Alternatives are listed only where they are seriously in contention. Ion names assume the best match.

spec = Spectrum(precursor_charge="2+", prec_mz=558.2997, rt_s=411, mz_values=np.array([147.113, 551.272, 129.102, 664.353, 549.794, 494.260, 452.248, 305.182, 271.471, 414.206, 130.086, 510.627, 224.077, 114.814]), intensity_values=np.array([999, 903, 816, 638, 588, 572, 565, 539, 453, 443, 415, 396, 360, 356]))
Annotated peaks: 129.102 y1-H2O, 130.086 y1-NH3, 147.113 y1, 305.182 y3, 414.206 b4, 452.248 y4, 549.794 precursor-NH3^2, 551.272 b5, 664.353 b6
Peptide call: AADRHIFGTK [0.99]
Mods: none | Share of listed intensity explained: 73% | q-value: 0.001 | Protein match: fructose-bisphosphate aldolase (CPZ25_019360, A0A4P9CCH4) | Location: 130-139 | Protein's organism: Eubacterium maltosivorans | Order taken from the database: A1-R4, G8-T9

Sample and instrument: Source species: Eubacterium maltosivorans. Eubacterium maltosivorans, a human gut bacterium, was grown on different quaternary amines (carnitine, choline, betaine) and a further condition to identify proteins such as trimethylamine methyltransferases and bacterial microcompartment proteins involved in their degradation. Each condition was done in two biological replicates and analysed by shotgun proteomics. Cell pellets were sonicated, reduced (DTT), denatured (urea), alkylated (acrylamide), cleaned up by PAC on speedbeads, trypsin-digested overnight; peptides analysed by nanoLC-MS/MS on an Orbitrap Exploris 480. Experimental condition: material: cells; medium: basal medium with 2.5 g/L peptone and 2.5 g/L yeast extract; treatment: betaine; dose: 20 mM; time: late exponential phase. Enzyme: trypsin. Fragmentation by HCD; spectra measured on Orbitrap Exploris 480.